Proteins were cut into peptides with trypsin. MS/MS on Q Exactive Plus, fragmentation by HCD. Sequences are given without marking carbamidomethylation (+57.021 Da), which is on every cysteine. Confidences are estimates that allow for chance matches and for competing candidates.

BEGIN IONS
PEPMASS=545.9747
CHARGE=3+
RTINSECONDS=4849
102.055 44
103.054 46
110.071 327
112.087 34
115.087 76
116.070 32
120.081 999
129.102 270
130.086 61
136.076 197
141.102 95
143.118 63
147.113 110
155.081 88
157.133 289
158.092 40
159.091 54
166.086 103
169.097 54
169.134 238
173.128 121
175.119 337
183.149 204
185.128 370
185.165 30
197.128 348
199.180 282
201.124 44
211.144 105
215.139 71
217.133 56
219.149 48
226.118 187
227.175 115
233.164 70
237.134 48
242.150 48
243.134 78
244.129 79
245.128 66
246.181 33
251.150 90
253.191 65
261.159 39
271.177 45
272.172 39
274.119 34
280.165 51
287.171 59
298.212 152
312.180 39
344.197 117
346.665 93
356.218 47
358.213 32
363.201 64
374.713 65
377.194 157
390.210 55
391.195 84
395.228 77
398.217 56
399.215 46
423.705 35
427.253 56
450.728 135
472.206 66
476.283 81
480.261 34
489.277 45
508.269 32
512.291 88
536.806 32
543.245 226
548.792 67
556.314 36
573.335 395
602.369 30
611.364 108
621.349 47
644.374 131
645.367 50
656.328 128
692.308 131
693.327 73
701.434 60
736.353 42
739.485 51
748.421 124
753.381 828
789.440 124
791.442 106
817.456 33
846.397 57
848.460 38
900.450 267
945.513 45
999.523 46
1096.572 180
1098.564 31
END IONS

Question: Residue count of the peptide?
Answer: Number of residues: 14.

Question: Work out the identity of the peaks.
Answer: 175.12: y1 | 312.18: y2 | 472.21: y3 | 543.25: y4 | 656.33: y5 | 753.38: y6 | 377.19: y6^2+ | 900.45: y7 | 450.73: y7^2+ | 999.52: y8 | 1096.57: y9 | 548.79: y9^2+ | 185.13: b2 | 298.21: b3 | 158.09: y1-NH3 | 736.35: y6-NH3 | 157.13: a2 | 169.13: internal PV-CO | 183.15: internal PI-CO | 197.13: internal PV | 199.18: internal LL-CO | 211.14: internal PI | 215.14: internal LE-CO | 217.13: internal FP-CO | 227.18: internal LL | 243.13: internal LE | 245.13: internal FP | 344.20: internal PVF | 356.22: internal LLE | 358.21: internal FPI | 427.25: internal ALLE | 102.06: Imm-E | 110.07: Imm-H | 112.09: Imm-R-NH3 | 120.08: Imm-F

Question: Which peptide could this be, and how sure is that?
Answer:
1. LALLEPVFPIACHR: very strong, 99%

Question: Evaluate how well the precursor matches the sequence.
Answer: That is an error of +3.4 ppm, since the calculated m/z is 545.9728.

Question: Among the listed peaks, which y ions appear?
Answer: y1, y2, y3, y4, y5, y6, y7, y8 and y9.

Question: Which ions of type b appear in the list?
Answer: b2 and b3.

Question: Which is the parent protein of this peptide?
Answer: M-phase phosphoprotein 8 (MPHOSPH8, Q99549), residues 742 to 755.